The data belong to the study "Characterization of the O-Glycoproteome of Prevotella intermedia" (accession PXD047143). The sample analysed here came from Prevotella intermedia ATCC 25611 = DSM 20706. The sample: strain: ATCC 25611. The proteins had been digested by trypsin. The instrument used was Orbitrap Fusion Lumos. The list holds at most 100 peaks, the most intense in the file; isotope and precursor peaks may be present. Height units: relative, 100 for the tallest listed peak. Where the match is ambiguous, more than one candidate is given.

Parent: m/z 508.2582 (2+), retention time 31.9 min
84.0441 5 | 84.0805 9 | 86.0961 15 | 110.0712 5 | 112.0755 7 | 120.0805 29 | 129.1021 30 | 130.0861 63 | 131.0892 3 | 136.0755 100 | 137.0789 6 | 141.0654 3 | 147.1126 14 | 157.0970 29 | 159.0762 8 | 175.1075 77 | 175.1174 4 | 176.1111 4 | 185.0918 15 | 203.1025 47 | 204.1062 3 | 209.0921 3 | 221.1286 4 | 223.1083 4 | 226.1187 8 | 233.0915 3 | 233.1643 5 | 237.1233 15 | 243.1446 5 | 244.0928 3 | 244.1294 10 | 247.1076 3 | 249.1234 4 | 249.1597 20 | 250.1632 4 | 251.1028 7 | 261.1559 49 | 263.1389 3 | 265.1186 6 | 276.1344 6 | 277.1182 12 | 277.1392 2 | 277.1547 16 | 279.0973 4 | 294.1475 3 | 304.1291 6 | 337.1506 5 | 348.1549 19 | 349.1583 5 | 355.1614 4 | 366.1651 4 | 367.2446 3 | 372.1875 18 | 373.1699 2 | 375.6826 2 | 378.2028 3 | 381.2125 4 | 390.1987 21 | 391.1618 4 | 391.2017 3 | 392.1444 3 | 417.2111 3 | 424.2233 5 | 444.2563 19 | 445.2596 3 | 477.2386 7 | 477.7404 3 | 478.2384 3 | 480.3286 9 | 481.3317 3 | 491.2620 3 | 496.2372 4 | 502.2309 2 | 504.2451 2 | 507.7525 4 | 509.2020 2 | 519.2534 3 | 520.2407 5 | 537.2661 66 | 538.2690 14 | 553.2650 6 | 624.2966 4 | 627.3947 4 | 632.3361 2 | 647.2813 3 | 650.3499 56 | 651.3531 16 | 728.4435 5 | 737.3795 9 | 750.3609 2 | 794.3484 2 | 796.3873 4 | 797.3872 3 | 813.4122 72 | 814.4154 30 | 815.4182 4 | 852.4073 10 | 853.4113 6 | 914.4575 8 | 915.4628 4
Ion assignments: y1 = 147.1126, y2 = 261.1559, y3 = 390.1987, y4 = 537.2661, y5 = 650.3499, y6 = 813.4122, y7 = 914.4575, b2 = 203.1025, b3 = 366.1651, y1-H2O = 129.1021, y1-NH3 = 130.0861, y2-H2O = 243.1446, y2-NH3 = 244.1294, y3-H2O = 372.1875, y3-NH3 = 373.1699, y4-H2O = 519.2534, y4-NH3 = 520.2407, y5-H2O = 632.3361, y6-NH3 = 796.3873, b2-H2O = 185.0918, b3-H2O = 348.1549, a2 = 175.1075, int(TY-CO) = 237.1233, int(EN) = 244.0928, int(TY-H2O) = 247.1076, int(FE-CO) = 249.1234, int(YL-CO) = 249.1597, int(TY) = 265.1186, int(FE) = 277.1182, int(YL) = 277.1547, int(TYL) = 378.2028, int(FEN) = 391.1618, int(YLF) = 424.2233, int(LFEN) = 504.2451, int(YLFE) = 553.2650, imm. E-H2O = 84.0441, imm. K-NH3 = 84.0805, imm. L/I = 86.0961, imm. F = 120.0805, imm. Y = 136.0755, y1-NH3 iso1 = 131.0892, imm. Y iso1 = 137.0789, a2 iso1 = 176.1111, b2 iso1 = 204.1062, int(YL-CO) iso1 = 250.1632, b3-H2O iso1 = 349.1583, y3 iso1 = 391.2017, y4 iso1 = 538.2690, y5 iso1 = 651.3531, y6-NH3 iso1 = 797.3872, y6 iso1 = 814.4154, y6 iso2 = 815.4182, y7 iso1 = 915.4628
Sequences that fit:
#1 TTYLFENK, probability 99%
Mods: none; Formula: C47H70N10O15; Calculated mass: 1014.5022 Da; Precursor mass error: -0.4 ppm; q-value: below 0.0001; Order not fixed by the main ion series: none
Likely interfering peptide: RPLIFTFTHDM(+15.99)K (3+, m/z 507.93): y2 = 294.1475, b3 = 367.2446, b4 = 480.3286, b5 = 627.3947, y5 = 647.2813, b6 = 728.4435, y6 = 794.3484